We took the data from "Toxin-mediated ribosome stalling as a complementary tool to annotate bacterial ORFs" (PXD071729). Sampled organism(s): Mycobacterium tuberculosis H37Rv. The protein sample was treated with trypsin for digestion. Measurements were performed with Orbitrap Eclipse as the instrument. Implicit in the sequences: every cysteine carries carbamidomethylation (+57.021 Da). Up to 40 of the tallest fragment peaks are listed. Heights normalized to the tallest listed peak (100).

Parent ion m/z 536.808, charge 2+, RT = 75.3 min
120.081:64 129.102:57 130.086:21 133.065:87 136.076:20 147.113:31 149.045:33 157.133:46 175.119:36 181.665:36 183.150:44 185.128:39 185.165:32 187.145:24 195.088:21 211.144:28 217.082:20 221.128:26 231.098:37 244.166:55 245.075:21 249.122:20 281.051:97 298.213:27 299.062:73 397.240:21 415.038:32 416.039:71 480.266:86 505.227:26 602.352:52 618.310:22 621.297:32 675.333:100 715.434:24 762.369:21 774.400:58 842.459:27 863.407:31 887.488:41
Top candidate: LPM(ox)IPGTSLK
Chance of being right: 95%
PTMs: oxidation on M3
Formula: C48H85N11O14S
Theoretical neutral mass: 1071.5998 Da
Share of listed intensity explained: 21%
Bonds covered: 5 of 9
From protein: CRISPR system Cms endoribonuclease Csm3 (csm3, P9WJF9)
Precursor neutral mass: 1071.601 Da
Order taken from the database: P5-L9
Peak identities:
  129.102 y1-H2O
  130.086 y1-NH3
  147.113 y1
  183.150 a2
  211.144 b2
  480.266 y9++
  602.352 y6
  715.434 y7
Probable co-eluting peptide: LALVGLGGDEK [z=2] - b2 185.128, b3 298.213, y5 505.227, y6 618.310, y7 675.333, y8 774.400, y9 887.488